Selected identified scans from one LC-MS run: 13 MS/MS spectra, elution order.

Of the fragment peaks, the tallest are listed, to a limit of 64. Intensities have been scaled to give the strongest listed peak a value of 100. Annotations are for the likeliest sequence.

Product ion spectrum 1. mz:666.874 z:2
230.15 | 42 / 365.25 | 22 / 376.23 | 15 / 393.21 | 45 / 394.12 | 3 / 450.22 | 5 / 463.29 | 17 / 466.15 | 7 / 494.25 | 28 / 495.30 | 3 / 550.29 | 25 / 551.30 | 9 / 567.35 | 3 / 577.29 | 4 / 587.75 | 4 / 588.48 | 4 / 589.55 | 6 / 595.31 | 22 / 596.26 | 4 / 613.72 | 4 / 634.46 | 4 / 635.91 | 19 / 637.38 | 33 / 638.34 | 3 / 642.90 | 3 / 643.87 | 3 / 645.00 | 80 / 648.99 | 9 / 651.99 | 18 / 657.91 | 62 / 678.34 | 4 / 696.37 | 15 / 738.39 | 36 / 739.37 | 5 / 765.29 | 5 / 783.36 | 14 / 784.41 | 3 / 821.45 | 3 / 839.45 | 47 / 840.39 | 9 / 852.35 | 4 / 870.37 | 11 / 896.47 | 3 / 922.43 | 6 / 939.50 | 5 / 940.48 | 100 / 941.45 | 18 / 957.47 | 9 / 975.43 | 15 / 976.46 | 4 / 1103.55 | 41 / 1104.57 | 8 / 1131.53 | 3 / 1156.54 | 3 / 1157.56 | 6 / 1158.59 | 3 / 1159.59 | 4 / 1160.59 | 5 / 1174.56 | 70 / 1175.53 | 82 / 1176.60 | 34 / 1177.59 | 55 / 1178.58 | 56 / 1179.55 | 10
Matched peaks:
y(1) +K[+229.1629] 376.23
y(2) +S 463.29
y(3) +S 550.29
y(4) +S 637.38
y(5) +T 738.39
y(6) +T 839.45
y(7) +T 940.48
b(1) +[+229.1629]-Y 393.21
b(2) +T 494.25
b(3) +T 595.31
b(4) +T 696.37
b(5) +S 783.36
b(6) +S 870.37
b(7) +S 957.47
y(6)-H2O 821.45
y(7)-H2O 922.43
b(3)-H2O 577.29
b(4)-H2O 678.34
b(5)-H2O 765.29
b(6)-H2O 852.35
b(7)-H2O 939.50
a(1) 365.25
a(3) 567.35
p-H2O++ 657.91
b(1) M+1 394.12
b(2) M+1 495.30
y(3) M+1 551.30
b(3) M+1 596.26
y(4) M+1 638.34
y(5) M+1 739.37
b(5) M+1 784.41
y(6) M+1 840.39
y(7) M+1 941.45
Proposed peptide: [+229.1629]-YTTTSSSK[+229.1629]
Conf.: 99%
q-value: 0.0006; Taxon: Mus musculus; Measured neutral mass: 1331.733 Da; Order not fixed by the main ion series: none

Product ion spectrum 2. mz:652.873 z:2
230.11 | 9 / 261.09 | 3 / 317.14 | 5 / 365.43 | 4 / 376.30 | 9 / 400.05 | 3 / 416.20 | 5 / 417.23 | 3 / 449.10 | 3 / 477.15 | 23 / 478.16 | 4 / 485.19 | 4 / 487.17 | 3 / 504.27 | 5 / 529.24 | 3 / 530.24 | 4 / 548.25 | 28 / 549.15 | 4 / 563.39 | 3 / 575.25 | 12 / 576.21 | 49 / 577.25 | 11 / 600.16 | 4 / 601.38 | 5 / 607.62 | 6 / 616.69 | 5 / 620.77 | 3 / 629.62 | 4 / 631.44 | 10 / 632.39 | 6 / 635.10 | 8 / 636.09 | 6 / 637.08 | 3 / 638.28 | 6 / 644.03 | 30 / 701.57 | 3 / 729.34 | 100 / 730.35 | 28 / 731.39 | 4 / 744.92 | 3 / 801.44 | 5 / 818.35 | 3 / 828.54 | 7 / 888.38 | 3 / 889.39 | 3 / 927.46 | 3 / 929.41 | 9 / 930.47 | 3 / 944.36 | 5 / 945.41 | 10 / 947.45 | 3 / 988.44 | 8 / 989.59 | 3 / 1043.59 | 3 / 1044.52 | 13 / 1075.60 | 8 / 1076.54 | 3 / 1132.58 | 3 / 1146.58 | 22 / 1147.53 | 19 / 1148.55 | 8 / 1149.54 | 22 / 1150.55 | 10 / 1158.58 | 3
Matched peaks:
y(1) +K[+229.1629] 376.30
y(2) +Q 504.27
y(3) +A 575.25
y(5) +PG 729.34
y(6) +V 828.54
y(7) +C[+57.0215] 988.44
b(1) +[+229.1629]-S 317.14
b(2) +C[+57.0215] 477.15
b(3) +V 576.21
b(5) +PG 730.35
b(6) +A 801.44
b(7) +Q 929.41
y(2)-NH3 487.17
a(2) 449.10
a(3) 548.25
p-H2O++ 644.03
b(2) M+1 478.16
b(3) M+1 577.25
b(5) M+1 731.39
b(7) M+1 930.47
y(7) M+1 989.59
Proposed peptide: [+229.1629]-SC[+57.0215]VPGAQK[+229.1629]
Conf.: 99%
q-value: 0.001; Taxon: Mus musculus; Measured neutral mass: 1303.731 Da; Order not fixed by the main ion series: P4-G5

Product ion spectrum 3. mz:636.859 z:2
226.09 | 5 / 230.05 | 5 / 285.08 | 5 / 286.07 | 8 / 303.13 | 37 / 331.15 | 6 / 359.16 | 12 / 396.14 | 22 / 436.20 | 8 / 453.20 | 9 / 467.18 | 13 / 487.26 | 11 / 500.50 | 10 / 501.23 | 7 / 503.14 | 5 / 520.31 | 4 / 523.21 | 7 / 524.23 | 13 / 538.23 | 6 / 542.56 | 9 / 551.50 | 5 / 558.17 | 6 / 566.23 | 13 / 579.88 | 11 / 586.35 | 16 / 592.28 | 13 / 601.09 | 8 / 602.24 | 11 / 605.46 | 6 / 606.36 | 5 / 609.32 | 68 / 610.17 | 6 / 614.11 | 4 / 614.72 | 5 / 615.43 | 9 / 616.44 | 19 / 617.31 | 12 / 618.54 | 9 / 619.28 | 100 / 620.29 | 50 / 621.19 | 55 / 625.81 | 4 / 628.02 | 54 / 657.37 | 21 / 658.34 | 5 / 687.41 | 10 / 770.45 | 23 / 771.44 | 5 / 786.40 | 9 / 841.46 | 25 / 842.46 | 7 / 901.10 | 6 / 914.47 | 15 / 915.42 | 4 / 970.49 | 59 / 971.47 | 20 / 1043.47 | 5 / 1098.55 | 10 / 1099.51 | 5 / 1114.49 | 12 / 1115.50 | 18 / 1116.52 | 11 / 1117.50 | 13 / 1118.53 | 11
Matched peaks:
y(2) +QR 303.13
y(4) +AE 503.14
y(5) +L 616.44
y(6) +A 687.41
y(7) +V 786.40
y(8) +Q 914.47
b(1) +[+229.1629]-E 359.16
b(2) +Q 487.26
b(3) +V 586.35
b(4) +A 657.37
b(5) +L 770.45
b(6) +A 841.46
b(7) +E 970.49
b(8) +Q 1098.55
y(2)-H2O 285.08
y(2)-NH3 286.07
a(1) 331.15
a(3) 558.17
p-H2O++ 628.02
b(4) M+1 658.34
b(5) M+1 771.44
b(6) M+1 842.46
y(8) M+1 915.42
b(7) M+1 971.47
b(8) M+1 1099.51
Proposed peptide: [+229.1629]-EQVALAEQR
Conf.: 99%
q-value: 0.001; Taxon: Mus musculus; Measured neutral mass: 1271.703 Da; Order not fixed by the main ion series: none

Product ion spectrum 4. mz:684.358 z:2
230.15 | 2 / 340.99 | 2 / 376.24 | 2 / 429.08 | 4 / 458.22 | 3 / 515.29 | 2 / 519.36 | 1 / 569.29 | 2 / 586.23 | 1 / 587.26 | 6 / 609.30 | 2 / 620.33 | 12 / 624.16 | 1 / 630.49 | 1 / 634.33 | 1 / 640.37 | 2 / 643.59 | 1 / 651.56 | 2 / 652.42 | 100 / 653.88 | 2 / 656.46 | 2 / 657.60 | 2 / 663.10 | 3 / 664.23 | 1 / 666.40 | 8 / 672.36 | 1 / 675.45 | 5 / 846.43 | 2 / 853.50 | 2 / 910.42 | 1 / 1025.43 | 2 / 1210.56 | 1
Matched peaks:
y(1) +K[+229.1629] 376.24
y(3) +EE 634.33
b(2) +[+229.1629]-ID 458.22
b(3) +E 587.26
b(3)-H2O 569.29
p-H2O++ 675.45
Proposed peptide: [+229.1629]-IDEM[+15.9949]EEK[+229.1629]
Conf.: 90%
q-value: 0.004; Taxon: Mus musculus; Measured neutral mass: 1366.701 Da; Order not fixed by the main ion series: I1-D2

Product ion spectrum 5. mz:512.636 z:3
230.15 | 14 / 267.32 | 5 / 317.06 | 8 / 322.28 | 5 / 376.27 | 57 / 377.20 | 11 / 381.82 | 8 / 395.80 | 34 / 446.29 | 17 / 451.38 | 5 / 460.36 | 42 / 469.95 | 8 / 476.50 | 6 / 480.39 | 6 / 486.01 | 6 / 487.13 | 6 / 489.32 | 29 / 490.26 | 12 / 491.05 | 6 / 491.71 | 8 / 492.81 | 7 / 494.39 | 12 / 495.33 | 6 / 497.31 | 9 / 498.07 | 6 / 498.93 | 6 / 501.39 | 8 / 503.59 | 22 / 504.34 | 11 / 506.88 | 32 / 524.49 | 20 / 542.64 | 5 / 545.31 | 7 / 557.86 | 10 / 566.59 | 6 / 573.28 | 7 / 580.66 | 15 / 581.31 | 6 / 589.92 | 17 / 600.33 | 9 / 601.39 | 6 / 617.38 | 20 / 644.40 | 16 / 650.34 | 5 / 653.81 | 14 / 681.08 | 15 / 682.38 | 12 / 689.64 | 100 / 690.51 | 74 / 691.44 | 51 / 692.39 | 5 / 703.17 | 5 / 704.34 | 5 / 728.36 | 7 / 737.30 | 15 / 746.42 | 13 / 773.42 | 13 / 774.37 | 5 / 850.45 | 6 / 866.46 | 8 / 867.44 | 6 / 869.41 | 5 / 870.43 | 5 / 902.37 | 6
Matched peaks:
y(1) +K[+229.1629] 376.27
y(2) +L 489.32
y(3) +Q 617.38
y(4) +E 746.42
b(5)++ 395.80
b(6)++ +E 460.36
b(7)++ +Q 524.49
y(3)-NH3 600.33
b(3)-NH3 573.28
b(5)-NH3 773.42
b(8)++ or y(8)++ 580.66
p-H2O+++ 506.88
y(2) M+1 490.26
b(5)-NH3 M+1 774.37
Proposed peptide: [+229.1629]-FRGAEEQLK[+229.1629]
Conf.: 99%
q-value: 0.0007; Taxon: Mus musculus; Measured neutral mass: 1534.886 Da; Order not fixed by the main ion series: F1-E5

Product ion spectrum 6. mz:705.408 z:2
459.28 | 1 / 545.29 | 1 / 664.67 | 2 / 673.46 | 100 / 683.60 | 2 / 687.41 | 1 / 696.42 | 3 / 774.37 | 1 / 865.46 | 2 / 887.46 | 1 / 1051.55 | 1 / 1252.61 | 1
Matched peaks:
b(3) +[+229.1629]-ESV 545.29
b(5) +TQ 774.37
b(6) +I 887.46
p-H2O++ 696.42
Proposed peptide: [+229.1629]-ESVTQIM[+15.9949]K[+229.1629]
Conf.: 90%
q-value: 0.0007; Taxon: Mus musculus; Measured neutral mass: 1408.801 Da; Order not fixed by the main ion series: E1-V3, T4-Q5, M7-K8

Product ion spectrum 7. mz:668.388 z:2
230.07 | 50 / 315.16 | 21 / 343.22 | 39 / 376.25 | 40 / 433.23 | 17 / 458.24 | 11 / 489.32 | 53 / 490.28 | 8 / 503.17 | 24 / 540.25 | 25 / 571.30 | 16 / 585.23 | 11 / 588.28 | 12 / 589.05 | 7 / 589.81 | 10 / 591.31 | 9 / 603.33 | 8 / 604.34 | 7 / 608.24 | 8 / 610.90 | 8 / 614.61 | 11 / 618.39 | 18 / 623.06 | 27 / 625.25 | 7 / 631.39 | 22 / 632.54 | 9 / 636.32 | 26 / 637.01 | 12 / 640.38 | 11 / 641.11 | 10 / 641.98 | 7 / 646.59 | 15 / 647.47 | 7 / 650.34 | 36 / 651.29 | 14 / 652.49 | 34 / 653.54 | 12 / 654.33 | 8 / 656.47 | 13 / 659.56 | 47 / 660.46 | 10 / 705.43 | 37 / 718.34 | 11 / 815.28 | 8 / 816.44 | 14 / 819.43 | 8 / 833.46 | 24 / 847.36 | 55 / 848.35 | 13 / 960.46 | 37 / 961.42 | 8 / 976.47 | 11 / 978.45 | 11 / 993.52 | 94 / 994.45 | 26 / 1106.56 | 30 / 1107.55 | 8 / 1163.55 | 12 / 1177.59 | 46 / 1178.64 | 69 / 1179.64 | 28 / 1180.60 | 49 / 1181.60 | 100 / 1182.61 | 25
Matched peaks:
y(1) +K[+229.1629] 376.25
y(2) +L 489.32
y(3) +E 618.39
y(4) +S 705.43
y(5) +Q 833.46
y(6) +C[+57.0215] 993.52
b(1) +[+229.1629]-I 343.22
b(2) +C[+57.0215] 503.17
b(3) +Q 631.39
b(4) +S 718.34
b(5) +E 847.36
b(6) +L 960.46
y(5)-NH3 816.44
y(6)-NH3 976.47
a(1) 315.16
a(3) 603.33
a(5) 819.43
p-H2O++ 659.56
y(2) M+1 490.28
b(3) M+1 632.54
b(5) M+1 848.35
b(6) M+1 961.42
y(6) M+1 994.45
Proposed peptide: [+229.1629]-IC[+57.0215]QSELK[+229.1629]
Conf.: 99%
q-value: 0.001; Taxon: Mus musculus; Measured neutral mass: 1334.761 Da; Order not fixed by the main ion series: none

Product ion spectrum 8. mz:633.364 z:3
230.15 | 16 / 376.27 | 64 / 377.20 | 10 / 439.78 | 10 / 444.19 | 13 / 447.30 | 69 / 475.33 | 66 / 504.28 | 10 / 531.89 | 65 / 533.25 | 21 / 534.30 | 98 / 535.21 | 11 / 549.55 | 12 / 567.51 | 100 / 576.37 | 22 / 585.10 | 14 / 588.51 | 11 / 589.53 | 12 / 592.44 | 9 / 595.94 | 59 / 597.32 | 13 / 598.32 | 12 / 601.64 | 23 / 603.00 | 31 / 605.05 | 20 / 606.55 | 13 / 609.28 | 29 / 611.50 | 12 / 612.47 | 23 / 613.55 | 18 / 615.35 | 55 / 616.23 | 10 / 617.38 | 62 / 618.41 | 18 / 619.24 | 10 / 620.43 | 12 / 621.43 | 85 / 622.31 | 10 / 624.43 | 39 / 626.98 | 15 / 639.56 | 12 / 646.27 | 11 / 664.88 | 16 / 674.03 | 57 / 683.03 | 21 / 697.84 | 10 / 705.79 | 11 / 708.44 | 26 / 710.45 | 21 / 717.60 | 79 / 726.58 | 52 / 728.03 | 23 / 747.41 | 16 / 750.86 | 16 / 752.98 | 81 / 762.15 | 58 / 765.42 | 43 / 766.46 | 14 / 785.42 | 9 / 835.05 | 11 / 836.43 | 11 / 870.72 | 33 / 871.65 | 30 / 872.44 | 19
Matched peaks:
y(1) +K[+229.1629] 376.27
y(2) +A 447.30
y(3) +S 534.30
y(4) +S 621.43
y(5) +S 708.44
y(7) +AG 836.43
b(6)++ 439.78
b(8)++ +AI 531.89
b(10)++ +AG 595.94
b(11)++ +S 639.56
b(12)++ +S 683.03
b(13)++ +S 726.58
b(14)++ +A 762.15
b(12)-H2O++ 674.03
y(8)++ or b(7)++ 475.33
y(10)++ or b(9)++ 567.51
b(5)-H2O or y(6)-H2O 747.41
y(6) or b(5) 765.42
y(1) M+1 377.20
y(3) M+1 535.21
y(4) M+1 622.31
Proposed peptide: [+229.1629]-HDPSVIAIAGSSSAK[+229.1629]
Conf.: 99%
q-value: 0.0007; Taxon: Mus musculus; Measured neutral mass: 1897.070 Da; Order not fixed by the main ion series: H1-I6, A7-I8, A9-G10

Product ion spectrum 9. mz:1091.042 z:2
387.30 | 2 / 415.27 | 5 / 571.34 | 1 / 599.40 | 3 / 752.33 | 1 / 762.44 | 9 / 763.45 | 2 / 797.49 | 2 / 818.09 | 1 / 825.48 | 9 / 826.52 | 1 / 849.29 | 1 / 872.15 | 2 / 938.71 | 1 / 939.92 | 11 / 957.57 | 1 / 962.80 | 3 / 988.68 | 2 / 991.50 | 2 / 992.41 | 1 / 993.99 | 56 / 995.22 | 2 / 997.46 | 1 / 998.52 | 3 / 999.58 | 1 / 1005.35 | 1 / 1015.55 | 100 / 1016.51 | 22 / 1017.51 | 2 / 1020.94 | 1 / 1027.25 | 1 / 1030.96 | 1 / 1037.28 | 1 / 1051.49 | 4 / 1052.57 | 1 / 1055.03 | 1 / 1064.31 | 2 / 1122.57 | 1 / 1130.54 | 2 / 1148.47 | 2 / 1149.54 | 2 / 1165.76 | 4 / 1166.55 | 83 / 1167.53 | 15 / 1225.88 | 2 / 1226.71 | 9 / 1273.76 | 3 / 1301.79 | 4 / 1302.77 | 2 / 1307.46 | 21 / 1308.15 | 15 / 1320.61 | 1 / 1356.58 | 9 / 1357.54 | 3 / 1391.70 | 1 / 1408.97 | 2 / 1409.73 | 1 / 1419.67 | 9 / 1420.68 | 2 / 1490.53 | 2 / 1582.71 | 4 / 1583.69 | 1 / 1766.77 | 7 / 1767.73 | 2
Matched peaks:
y(7) 762.44
y(10) +PGV 1015.55
y(11) +D 1130.54
y(13) +PE 1356.58
y(15) +PE 1582.71
y(17) +PS 1766.77
b(2) +[+229.1629]-GQ 415.27
b(4) +PS 599.40
b(6) +PE 825.48
b(8) +PE 1051.49
b(9) +D 1166.55
b(11) +PG 1320.61
b(12) +V 1419.67
y(10)-NH3 998.52
b(9)-H2O 1148.47
b(9)-NH3 1149.54
y(7) M+1 763.45
b(6) M+1 826.52
y(10)-NH3 M+1 999.58
y(10) M+1 1016.51
b(8) M+1 1052.57
b(9) M+1 1167.53
y(13) M+1 1357.54
b(12) M+1 1420.68
y(15) M+1 1583.69
y(17) M+1 1767.73
Proposed peptide: [+229.1629]-GQPSPEPEDPGVPFNTGAR
Conf.: 90%
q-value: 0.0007; Taxon: Mus musculus; Measured neutral mass: 2180.069 Da; Order not fixed by the main ion series: G1-Q2, P3-S4, P5-E6, P7-E8, P10-G11, P13-R19

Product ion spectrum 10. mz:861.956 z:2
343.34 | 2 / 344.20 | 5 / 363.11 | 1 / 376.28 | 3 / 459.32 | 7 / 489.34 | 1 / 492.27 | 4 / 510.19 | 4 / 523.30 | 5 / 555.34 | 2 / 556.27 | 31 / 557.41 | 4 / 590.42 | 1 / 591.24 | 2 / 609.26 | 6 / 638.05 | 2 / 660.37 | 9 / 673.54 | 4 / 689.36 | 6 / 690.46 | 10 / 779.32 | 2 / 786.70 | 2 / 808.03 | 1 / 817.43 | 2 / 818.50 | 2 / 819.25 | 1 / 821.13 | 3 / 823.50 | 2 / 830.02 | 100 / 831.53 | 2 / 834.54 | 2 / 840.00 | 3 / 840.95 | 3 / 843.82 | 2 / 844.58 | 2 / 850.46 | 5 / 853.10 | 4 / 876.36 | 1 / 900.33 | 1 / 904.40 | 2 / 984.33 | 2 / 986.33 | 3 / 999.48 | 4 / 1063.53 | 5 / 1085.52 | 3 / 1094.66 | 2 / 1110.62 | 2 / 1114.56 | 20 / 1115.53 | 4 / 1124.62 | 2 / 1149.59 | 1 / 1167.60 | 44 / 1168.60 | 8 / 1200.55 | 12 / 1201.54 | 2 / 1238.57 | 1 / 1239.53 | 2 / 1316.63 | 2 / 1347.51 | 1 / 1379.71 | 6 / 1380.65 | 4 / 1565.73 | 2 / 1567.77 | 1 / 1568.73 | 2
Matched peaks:
y(1) +K[+229.1629] 376.28
y(2) +M[+15.9949] 523.30
y(6) 1063.53
b(4) 660.37
b(5) +Y 823.50
b(7) +YV 1085.52
b(8) +D 1200.55
p-H2O++ 853.10
b(8) M+1 1201.54
Proposed peptide: [+229.1629]-ITTDYYVDM[+15.9949]K[+229.1629]
Conf.: 90%
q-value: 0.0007; Taxon: Mus musculus; Measured neutral mass: 1721.897 Da; Order not fixed by the main ion series: I1-D4, Y6-V7

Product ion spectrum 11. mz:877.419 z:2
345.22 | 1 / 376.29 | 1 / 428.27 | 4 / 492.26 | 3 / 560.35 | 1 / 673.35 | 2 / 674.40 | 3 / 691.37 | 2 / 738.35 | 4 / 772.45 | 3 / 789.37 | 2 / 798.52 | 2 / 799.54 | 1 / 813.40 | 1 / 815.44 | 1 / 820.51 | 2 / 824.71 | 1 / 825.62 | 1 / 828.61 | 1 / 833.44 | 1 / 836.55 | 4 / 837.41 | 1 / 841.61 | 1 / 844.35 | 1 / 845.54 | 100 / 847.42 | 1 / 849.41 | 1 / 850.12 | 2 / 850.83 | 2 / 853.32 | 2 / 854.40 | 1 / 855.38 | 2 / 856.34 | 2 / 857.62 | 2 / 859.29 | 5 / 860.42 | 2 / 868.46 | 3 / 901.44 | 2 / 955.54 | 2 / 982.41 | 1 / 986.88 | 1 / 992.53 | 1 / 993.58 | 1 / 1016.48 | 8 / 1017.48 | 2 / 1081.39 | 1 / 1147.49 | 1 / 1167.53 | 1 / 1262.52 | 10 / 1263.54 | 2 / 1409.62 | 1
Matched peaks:
y(4) 492.26
y(6) +MD 738.35
b(4) 673.35
b(5) +V 772.45
b(6) +E 901.44
b(7) +D 1016.48
b(9) +MD 1262.52
p-H2O++ 868.46
b(7) M+1 1017.48
Proposed peptide: [+229.1629]-DQSLVEDMDAM[+15.9949]VR
Conf.: 99%
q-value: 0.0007; Taxon: Mus musculus; Measured neutral mass: 1752.823 Da; Order not fixed by the main ion series: D1-L4, M8-D9, A10-R13

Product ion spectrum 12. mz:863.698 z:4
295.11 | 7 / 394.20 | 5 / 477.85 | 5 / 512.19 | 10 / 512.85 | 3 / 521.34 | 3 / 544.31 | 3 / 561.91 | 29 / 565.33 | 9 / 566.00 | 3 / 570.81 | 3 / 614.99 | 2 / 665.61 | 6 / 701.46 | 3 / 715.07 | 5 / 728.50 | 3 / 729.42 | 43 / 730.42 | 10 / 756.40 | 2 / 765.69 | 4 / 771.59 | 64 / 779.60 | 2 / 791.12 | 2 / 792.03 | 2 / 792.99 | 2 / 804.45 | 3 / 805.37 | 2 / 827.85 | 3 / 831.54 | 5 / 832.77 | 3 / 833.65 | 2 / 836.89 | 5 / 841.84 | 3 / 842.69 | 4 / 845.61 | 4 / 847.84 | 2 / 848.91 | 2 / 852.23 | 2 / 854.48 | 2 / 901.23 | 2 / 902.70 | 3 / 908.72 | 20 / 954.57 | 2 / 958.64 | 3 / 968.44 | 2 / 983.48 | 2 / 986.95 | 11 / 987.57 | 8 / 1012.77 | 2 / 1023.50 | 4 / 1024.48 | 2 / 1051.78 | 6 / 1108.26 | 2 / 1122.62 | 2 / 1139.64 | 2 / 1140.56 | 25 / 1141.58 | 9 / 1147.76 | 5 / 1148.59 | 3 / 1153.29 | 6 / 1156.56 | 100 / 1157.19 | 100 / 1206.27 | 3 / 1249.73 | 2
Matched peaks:
y(8)++ 565.33
y(10)++ +TV 665.61
y(11)++ +V 715.07
y(16)++ 986.95
y(17)++ +E 1051.78
y(19)++ +PI 1156.56
y(19)+++ 771.59
y(20)++ +V 1206.27
y(21)++ +S 1249.73
y(23)+++ +PQ 908.72
b(3) +[+229.1629]-DAQ 544.31
b(5) +GQ 729.42
b(7) +PQ 954.57
b(9) +SV 1140.56
b(8)-H2O 1023.50
b(5) M+1 730.42
b(8)-H2O M+1 1024.48
b(9) M+1 1141.58
Proposed peptide: [+229.1629]-DAQGQPQSVPIEGDENEVTVPGLESNRK[+229.1629]
Conf.: 99%
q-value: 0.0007; Measured neutral mass: 3450.763 Da; Order not fixed by the main ion series: D1-Q3, G4-Q5, P6-Q7, P10-I11, G13-E17, T19-V20, P21-K28

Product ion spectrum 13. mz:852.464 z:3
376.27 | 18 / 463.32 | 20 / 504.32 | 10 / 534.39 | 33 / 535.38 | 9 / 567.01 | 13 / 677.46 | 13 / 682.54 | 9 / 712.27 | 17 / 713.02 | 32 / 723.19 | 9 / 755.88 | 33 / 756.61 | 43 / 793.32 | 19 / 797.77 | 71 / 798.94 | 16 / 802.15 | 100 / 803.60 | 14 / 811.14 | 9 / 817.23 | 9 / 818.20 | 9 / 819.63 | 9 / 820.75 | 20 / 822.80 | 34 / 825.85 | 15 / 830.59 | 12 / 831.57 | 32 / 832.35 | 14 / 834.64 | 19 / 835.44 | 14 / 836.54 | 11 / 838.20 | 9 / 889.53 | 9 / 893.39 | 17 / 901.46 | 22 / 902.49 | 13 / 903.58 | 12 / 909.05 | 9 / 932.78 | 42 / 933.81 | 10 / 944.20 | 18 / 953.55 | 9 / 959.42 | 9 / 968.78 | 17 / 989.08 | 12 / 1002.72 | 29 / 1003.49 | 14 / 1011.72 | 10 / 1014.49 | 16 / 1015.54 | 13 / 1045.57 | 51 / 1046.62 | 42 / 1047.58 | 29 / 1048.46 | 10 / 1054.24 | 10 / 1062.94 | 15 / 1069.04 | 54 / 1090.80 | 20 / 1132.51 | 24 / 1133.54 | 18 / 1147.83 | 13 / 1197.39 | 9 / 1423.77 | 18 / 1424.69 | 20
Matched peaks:
y(1) +K[+229.1629] 376.27
y(2) +S 463.32
y(3) +A 534.39
y(9) 1132.51
y(9)++ 567.01
y(13)++ 755.88
b(9) 1045.57
b(13) 1423.77
b(19)++ 1011.72
b(21)++ +AS 1090.80
y(14)-H2O++ 803.60
b(19)-H2O++ 1002.72
y(16)++ or y(7)-NH3 889.53
y(3) M+1 535.38
b(9) M+1 1046.62
y(9) M+1 1133.54
Proposed peptide: [+229.1629]-TGAMSTGPLPPLAPEGESVASK[+229.1629]
Conf.: 90%
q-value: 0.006; Measured neutral mass: 2554.370 Da; Order not fixed by the main ion series: T1-L9, P10-A13, P14-V19

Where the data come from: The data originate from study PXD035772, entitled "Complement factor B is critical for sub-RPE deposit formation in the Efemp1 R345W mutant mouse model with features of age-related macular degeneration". Species of origin: Mus musculus. Whole eyes minus lens; reduction, alkylation, ethanol-chloroform precipitation, trypsin digestion, TMT11 labelling, pooled, high-pH reversed-phase fractionation into 12 fractions, SPS-MS3 on Orbitrap Fusion Lumos. The enzyme used for digestion was trypsin. How were the spectra acquired? On Orbitrap Fusion Lumos, using CID. MS2 resolution: low (0.5 m/z tolerance).